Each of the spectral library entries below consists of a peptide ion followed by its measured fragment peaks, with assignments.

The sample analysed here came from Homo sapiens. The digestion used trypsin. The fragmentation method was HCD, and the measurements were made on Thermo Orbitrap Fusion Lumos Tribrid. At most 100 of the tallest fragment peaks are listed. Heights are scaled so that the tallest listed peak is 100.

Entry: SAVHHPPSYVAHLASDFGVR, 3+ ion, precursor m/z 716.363
110.071(100%) [imm H]
126.055(3%)
131.081(5%) [a2]
136.075(9%) [imm Y]
159.076(5%) [b2]
175.118(14%) [y1]
178.280(31%)
181.108(4%) [int AH-28]
202.109(3%)
209.103(8%) [int AH]
209.138(4%) [int VH-28]
212.103(5%)
223.155(10%) [int HL-28]
235.118(12%) [int HP]
237.134(5%) [int VH]
247.129(9%) [int HH-28]
251.149(7%) [int HL]
258.098(9%)
275.125(17%) [int HH]
282.146(5%) [int PPS]
304.172(4%)
314.160(4%)
322.185(5%) [int AHL]
331.209(5%) [y3]
348.157(5%) [int PSY]
350.181(11%)
367.208(21%) [a4]
390.107(10%)
395.203(49%) [b4]
407.206(7%) [b8^2]
417.216(6%)
445.210(12%) [int PPSY]
447.222(3%) [int PSYV]
459.250(3%)
461.250(5%) [y4-17]
474.737(9%)
478.199(4%)
478.276(69%) [y4]
479.729(6%) [b9-18^2]
486.262(3%)
487.244(4%)
488.736(10%) [b9^2]
490.262(3%)
501.262(15%) [y9^2]
504.267(47%) [a5]
514.248(6%) [b5-18]
516.279(10%)
519.258(3%)
524.269(7%)
532.261(48%) [b5]
532.347(4%)
538.270(8%) [b10^2]
544.276(15%) [int PPSYV]
570.279(4%)
574.289(4%)
587.318(4%)
593.304(5%) [y5]
615.313(19%) [int PPSYVA]
628.319(8%)
642.319(6%) [b12^2]
655.320(3%) [int PSYVAH]
680.335(21%) [y6]
698.858(3%) [b13^2]
702.359(4%) [y13-18^2]
711.366(4%) [y13^2]
718.329(4%)
724.379(5%)
734.363(4%)
751.373(90%) [y7]
759.887(19%) [y14^2]
768.408(5%)
799.406(6%) [y15-18^2]
808.414(80%) [y15^2]
809.929(6%)
813.400(6%) [b8]
835.408(5%) [b16^2]
837.459(6%)
864.455(75%) [y8]
867.938(12%) [y16-18^2]
877.445(3%)
889.432(5%)
904.432(8%)
958.449(5%) [b9-18]
975.474(8%)
976.460(9%) [b9]
1001.515(42%) [y9]
1072.549(35%) [y10]
1075.533(9%) [b10]
1076.522(4%)
1090.496(7%)
1118.571(4%) [a11]
1138.551(8%)
1146.563(25%) [b11]
1171.610(10%) [y11]
1172.629(6%)
1334.697(4%)
1421.700(8%)
1518.769(10%) [y14]
1519.794(3%)
1615.812(3%) [y15]
Confidence in the match: almost certain, 99%